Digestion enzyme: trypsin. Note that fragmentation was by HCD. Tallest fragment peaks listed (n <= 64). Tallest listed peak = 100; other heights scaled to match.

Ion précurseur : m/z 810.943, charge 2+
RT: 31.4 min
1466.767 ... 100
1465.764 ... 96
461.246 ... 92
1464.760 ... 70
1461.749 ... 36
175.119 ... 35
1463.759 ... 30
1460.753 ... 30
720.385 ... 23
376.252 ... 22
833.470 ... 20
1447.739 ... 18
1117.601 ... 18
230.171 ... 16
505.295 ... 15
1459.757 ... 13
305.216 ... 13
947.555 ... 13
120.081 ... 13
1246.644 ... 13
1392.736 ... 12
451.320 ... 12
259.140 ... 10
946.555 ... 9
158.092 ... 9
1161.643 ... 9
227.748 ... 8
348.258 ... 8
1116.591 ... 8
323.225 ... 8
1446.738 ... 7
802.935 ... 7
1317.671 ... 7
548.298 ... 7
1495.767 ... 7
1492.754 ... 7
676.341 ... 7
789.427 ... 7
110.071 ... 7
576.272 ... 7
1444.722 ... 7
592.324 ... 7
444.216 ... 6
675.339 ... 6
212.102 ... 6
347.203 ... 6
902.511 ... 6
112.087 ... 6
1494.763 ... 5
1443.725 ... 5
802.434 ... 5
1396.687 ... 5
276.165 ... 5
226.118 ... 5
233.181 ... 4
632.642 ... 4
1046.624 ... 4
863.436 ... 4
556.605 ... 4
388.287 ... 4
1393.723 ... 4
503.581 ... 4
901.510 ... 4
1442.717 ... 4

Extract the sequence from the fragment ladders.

Precursor at m/z 810.943 and 2+, hence neutral mass 1619.871 Da.

We read the y series from the C-terminus, starting from water plus a proton (19.018):
y1 175.119: +156.101 = R
y2 276.165: +101.046 = T
y3 347.203: +71.038 = A
y4 461.246: +114.043 = N
y5 576.272: +115.026 = D
y6 675.339: +99.067 = V
y8 901.510: +226.171 = possibly L/I + L/I
y10 1116.591: +215.081 = a gap consistent with N + T, or Q + S
Last y ion to whole peptide (MH+): 504.29 = a gap consistent with A + E, after taking off the terminal +304.21

b ladder, read from the N-terminal end, beginning with a proton (1.007):
b1 376.252: +375.245 = A with the terminal +304.21
b2 505.295: +129.043 = E
b3 592.324: +87.029 = S
b4 720.385: +128.061 = Q
b5 833.470: +113.085 = L/I
b6 946.555: +113.085 = L/I

The sequence assigned to this spectrum is (+304.21)-AESQLIVDNATR, and its computed mass is 1619.880 Da. The steps do not tell L from I, so the letters chosen there are not shown by the ladders.

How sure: 90%
Marked peaks:
ion	m/z
y4+	461.246
y1+	175.119
b4+	720.385
b1+	376.252
b5+	833.470
b2+	505.295
whole tag	305.216
y2-NH3+	259.140
b6+	946.555
y1-NH3+	158.092
a1+	348.258
y10+	1116.591
precursor-NH3++ 13C	802.935
y5+	576.272
b3+	592.324
y4-NH3+	444.216
y6+	675.339
y3+	347.203
immonium R-NH3	112.087
precursor-NH3++	802.434
y2+	276.165
y8+	901.510